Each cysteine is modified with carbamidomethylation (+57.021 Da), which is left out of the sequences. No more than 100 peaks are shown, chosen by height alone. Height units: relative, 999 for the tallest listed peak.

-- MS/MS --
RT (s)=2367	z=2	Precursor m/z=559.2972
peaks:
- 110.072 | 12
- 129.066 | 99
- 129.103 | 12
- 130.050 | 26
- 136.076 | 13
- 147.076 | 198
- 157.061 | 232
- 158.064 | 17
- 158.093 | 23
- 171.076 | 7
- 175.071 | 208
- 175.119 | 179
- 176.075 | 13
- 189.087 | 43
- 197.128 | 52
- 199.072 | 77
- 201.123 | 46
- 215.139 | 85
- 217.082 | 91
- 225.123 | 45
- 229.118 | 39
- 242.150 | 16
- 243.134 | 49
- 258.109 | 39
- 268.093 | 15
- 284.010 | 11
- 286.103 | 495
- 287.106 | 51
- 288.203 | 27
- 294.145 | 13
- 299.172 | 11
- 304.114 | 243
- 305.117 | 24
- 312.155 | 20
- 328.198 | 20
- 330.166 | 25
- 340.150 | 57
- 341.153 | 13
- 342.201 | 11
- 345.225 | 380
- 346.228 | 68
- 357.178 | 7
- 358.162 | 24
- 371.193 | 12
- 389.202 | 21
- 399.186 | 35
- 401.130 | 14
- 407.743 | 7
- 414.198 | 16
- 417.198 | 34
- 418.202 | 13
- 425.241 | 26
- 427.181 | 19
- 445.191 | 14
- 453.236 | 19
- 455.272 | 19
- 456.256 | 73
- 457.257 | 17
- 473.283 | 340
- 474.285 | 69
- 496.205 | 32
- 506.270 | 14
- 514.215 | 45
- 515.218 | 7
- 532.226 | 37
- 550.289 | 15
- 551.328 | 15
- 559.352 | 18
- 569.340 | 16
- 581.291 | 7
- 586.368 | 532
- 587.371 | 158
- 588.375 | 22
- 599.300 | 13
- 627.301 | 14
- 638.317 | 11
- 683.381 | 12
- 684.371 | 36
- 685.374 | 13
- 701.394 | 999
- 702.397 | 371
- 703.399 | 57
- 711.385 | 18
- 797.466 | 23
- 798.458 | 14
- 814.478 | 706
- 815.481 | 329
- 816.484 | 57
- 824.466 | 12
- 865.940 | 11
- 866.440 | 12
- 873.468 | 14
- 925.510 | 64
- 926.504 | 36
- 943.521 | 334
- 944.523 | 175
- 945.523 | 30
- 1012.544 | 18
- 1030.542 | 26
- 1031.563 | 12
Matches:
* SSELDLQGIR (confident)
Molecular formula: C46H80N14O18
Mass error: +2.1 ppm
Share of listed intensity explained: 92%
Taxon: Homo sapiens
Observed mass: 1116.580 Da
Residues whose order the peaks leave open: none
Assigned peaks: 147.076 [a2+], 157.061 [b2-H2O+], 158.064 [b2-H2O+ isotope], 158.093 [y1-NH3+], 175.071 [b2+], 175.119 [y1+], 176.075 [b2+ isotope], 189.087 [int SE-CO], 199.072 [int SE-H2O], 201.123 [int LD-CO], 215.139 [int EL-CO], 217.082 [int SE], 225.123 [int EL-H2O], 229.118 [int LD], 242.150 [int LQ], 243.134 [int EL], 286.103 [b3-H2O+], 287.106 [b3-H2O+ isotope], 288.203 [y2+], 299.172 [int LQG], 304.114 [b3+], 305.117 [b3+ isotope], 312.155 [int SEL-H2O], 328.198 [y3-NH3+], 330.166 [int SEL], 340.150 [int ELD-H2O], 341.153 [int ELD-H2O isotope], 342.201 [int LDL], 345.225 [y3+], 346.228 [y3+ isotope], 357.178 [int DLQ], 358.162 [int ELD], 389.202 [a4+], 399.186 [b4-H2O+], 407.743 [y7++], 414.198 [int DLQG], 417.198 [b4+], 418.202 [b4+ isotope], 445.191 [int SELD], 455.272 [y4-H2O+], 456.256 [y4-NH3+], 457.257 [y4-NH3+ isotope], 473.283 [y4+], 474.285 [y4+ isotope], 514.215 [b5-H2O+], 515.218 [b5-H2O+ isotope], 532.226 [b5+], 550.289 [p-H2O++], 569.340 [y5-NH3+], 586.368 [y5+], 587.371 [y5+ isotope], 588.375 [y5+ 2nd isotope], 627.301 [b6-H2O+], 683.381 [y6-H2O+], 684.371 [y6-NH3+], 685.374 [y6-NH3+ isotope], 701.394 [y6+], 702.397 [y6+ isotope], 703.399 [y6+ 2nd isotope], 814.478 [y7+], 815.481 [y7+ isotope], 816.484 [y7+ 2nd isotope], 925.510 [y8-H2O+], 943.521 [y8+], 944.523 [y8+ isotope], 945.523 [y8+ 2nd isotope], 1012.544 [y9-H2O+]

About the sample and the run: Species sampled: Homo sapiens. Tandem mass spectra were obtained by HCD.